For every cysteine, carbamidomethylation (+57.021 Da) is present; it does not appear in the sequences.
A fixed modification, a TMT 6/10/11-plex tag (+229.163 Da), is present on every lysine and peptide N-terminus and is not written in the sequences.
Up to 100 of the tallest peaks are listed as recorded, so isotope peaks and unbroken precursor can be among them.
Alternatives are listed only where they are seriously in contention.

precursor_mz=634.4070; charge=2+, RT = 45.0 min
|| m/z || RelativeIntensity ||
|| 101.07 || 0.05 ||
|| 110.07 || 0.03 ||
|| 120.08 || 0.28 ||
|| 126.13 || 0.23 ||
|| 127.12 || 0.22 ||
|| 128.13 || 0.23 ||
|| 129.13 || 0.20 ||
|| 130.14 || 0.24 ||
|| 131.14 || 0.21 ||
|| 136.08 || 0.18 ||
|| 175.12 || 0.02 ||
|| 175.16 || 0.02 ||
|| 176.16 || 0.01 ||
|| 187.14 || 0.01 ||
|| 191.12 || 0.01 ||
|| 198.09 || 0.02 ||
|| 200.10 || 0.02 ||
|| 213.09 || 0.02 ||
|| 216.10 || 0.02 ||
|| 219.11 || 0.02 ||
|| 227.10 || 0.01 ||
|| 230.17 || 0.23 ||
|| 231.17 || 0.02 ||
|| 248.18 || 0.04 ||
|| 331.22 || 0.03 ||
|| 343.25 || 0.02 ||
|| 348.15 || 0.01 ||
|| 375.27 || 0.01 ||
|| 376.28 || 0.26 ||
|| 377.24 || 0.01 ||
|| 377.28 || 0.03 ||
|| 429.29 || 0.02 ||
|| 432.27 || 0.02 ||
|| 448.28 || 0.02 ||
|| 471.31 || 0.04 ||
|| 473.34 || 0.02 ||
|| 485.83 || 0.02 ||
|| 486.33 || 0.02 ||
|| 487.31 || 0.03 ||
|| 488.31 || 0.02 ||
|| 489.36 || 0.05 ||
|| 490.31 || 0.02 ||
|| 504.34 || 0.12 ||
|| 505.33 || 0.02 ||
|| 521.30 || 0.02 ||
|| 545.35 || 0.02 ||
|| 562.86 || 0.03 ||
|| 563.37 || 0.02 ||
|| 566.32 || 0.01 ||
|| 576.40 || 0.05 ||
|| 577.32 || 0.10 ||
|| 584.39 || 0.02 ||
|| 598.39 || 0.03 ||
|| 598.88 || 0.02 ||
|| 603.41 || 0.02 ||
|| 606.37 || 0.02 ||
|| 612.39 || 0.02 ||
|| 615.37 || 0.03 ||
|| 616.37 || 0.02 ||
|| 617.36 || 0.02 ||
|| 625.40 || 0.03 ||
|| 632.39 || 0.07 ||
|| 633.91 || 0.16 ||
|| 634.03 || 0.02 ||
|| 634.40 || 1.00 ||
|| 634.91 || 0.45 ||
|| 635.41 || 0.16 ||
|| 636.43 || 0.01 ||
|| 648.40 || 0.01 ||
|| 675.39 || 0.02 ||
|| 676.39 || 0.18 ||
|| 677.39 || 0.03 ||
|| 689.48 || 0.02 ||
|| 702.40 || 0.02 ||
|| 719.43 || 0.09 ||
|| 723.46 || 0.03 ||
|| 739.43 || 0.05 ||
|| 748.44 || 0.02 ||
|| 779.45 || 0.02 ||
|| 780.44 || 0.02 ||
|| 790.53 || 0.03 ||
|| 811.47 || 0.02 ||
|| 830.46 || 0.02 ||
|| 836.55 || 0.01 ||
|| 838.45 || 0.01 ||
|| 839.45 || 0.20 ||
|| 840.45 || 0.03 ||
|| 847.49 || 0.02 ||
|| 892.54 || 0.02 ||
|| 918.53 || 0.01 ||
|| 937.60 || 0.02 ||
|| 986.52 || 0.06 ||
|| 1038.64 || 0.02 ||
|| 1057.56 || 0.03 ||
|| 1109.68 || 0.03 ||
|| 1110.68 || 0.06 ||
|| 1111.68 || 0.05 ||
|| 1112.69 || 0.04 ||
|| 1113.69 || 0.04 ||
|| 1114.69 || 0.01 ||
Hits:
  TTLSFLK	confident, 99%
Modified residues: only the fixed ones; Precursor error: +3.3 ppm; Explained intensity: 60%; Source protein: Palmitoyl-protein thioesterase ABHD10, mitochondrial (Abhd10, Q5I0K5); Protein's organism: Rattus norvegicus; Observed mass: 1266.799 Da; Order not fixed by the main ion series: none
Identified fragments: 120.08 is imm(F); 126.13 is reporter ion; 127.12 is reporter ion; 128.13 is reporter ion; 129.13 is reporter ion; 130.14 is reporter ion; 131.14 is reporter ion; 230.17 is intact tag; 231.17 is intact tag 13C; 331.22 is b1; 376.28 is y1; 432.27 is b2; 489.36 is y2; 545.35 is b3; 625.40 is prec-H2O++; 632.39 is b4; 634.40 is prec++; 634.91 is prec++ 13C; 635.41 is prec++ 13C2; 636.43 is y3; 723.46 is y4; 779.45 is b5; 836.55 is y5; 892.54 is b6; 937.60 is y6
Apparently also in the isolation window: FAEVYFAQSQQK, 3+, precursor 635.35. Ions: 448.28 is b2; 504.34 is y2; 577.32 is b3; 676.39 is b4; 719.43 is y4; 839.45 is b5; 847.49 is y5; 918.53 is y6; 986.52 is b6; 1057.56 is b7

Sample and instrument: This sample is of Rattus norvegicus origin. Digest: trypsin. Instrument: Q Exactive HF, HCD.